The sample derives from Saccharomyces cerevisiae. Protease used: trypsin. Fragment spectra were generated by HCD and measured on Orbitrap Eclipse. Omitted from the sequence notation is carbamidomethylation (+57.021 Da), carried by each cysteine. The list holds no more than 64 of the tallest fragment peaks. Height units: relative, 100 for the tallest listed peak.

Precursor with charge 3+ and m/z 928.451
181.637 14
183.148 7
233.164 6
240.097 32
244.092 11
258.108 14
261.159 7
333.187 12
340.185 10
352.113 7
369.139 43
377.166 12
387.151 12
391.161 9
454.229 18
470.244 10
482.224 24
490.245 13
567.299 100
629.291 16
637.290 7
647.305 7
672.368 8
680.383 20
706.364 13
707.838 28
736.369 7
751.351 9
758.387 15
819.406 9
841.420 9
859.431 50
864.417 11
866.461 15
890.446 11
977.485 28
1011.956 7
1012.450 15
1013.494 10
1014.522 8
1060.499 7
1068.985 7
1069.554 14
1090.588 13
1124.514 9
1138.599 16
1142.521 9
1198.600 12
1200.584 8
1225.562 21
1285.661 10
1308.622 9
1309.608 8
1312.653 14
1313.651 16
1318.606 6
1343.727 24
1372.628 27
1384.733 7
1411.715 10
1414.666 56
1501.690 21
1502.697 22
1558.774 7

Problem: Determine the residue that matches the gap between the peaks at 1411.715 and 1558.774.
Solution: Measured gap 147.059 versus residue mass 147.068: a match to phenylalanine (F).

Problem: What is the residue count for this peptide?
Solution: Residues: 24.

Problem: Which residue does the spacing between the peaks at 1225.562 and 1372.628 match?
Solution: Between the peaks lies a gap of 147.066, matching phenylalanine (F), for which the residue mass is 147.068.

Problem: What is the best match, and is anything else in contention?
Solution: RVEEIMTPIENVFTM[+15.9949]SADTILDDK
Est. probability: 99%

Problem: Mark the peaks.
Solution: 340.185 is PIE internal, 377.166 is y3, 454.229 is PIEN internal, 490.245 is y4, 706.364 is b12 2+, 758.387 is b6, 819.406 is y7, 841.420 is b7-H2O, 859.431 is b7, 890.446 is y8, 977.485 is y9, 1013.494 is y18 2+, 1069.554 is b9, 1124.514 is y10, 1198.600 is b10, 1225.562 is y11, 1308.622 is y12-CH4SO, 1312.653 is b11, 1313.651 is b11 iso1, 1372.628 is y12, 1411.715 is b12, 1558.774 is b13

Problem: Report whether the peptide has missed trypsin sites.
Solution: 1 in total, after R1.

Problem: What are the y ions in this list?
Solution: y3, y4, y7, y8, y9, y10, y11, y12 and y18.

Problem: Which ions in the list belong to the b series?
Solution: b6, b7, b9, b10, b11, b12 and b13.

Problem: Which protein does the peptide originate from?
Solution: Protein MAM3 (MAM3, Q12296), residues 254 to 277.